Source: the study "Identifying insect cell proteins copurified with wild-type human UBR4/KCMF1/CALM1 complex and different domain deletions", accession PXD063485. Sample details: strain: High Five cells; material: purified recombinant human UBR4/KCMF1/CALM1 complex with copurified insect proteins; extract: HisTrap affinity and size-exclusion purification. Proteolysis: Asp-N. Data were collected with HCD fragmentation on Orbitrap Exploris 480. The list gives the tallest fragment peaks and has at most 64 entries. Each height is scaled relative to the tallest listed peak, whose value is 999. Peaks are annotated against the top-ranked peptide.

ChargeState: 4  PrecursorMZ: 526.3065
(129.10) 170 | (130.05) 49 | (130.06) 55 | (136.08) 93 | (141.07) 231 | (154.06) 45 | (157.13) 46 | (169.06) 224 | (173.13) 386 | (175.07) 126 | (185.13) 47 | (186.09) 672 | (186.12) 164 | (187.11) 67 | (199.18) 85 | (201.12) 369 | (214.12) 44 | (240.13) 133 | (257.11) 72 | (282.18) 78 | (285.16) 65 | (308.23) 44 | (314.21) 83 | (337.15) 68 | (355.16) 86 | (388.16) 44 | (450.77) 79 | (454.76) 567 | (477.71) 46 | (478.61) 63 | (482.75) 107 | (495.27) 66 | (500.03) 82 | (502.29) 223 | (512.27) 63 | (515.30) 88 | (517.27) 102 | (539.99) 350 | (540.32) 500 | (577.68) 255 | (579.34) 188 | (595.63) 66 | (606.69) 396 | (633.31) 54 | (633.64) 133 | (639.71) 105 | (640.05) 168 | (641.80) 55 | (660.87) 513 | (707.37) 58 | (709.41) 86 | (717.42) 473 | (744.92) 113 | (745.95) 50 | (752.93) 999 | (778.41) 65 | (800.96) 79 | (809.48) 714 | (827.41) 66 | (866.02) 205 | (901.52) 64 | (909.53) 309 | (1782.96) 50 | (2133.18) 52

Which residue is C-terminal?
S (serine).

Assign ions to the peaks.
515.30 -> y4 | 450.77 -> y7^2 +KKE | 579.34 -> y9^2 +KE | 660.87 -> y10^2 +Y | 717.42 -> y11^2 +L | 478.61 -> y11^3 | 752.93 -> y12^2 +A | 502.29 -> y12^3 | 809.48 -> y13^2 +L | 539.99 -> y13^3 | 866.02 -> y14^2 +L | 577.68 -> y14^3 | 909.53 -> y15^2 +S | 606.69 -> y15^3 | 639.71 -> y16^3 +V | 186.09 -> b2 +AN | 285.16 -> b3 +V | 800.96 -> y13-17^2 | 169.06 -> b2-17 | 355.16 -> b4-17 | 157.13 -> int(LA-28) | 173.13 -> int(SL-28) | 185.13 -> int(LA) | 186.12 -> int(NV-28) | 187.11 -> int(VS) | 201.12 -> int(SL) | 214.12 -> int(NV) | 314.21 -> int(SLL) | 136.08 -> immonium Y | 540.32 -> y13^3 13C | 640.05 -> y16^3 13C

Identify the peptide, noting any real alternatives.
ANVSLLALYKEKKERPRS (99%)

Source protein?
Small ribosomal subunit protein uS12 (LOC113494599, A0A7E5VKI7), residues 126 to 143.

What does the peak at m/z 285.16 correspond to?
It is b3 at m/z 285.16: the first 3 residues (ANV), charge 1+.

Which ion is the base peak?
Peak at m/z 752.93, assigned y12^2: the last 12 residues (ALYKEKKERPRS), charge 2+.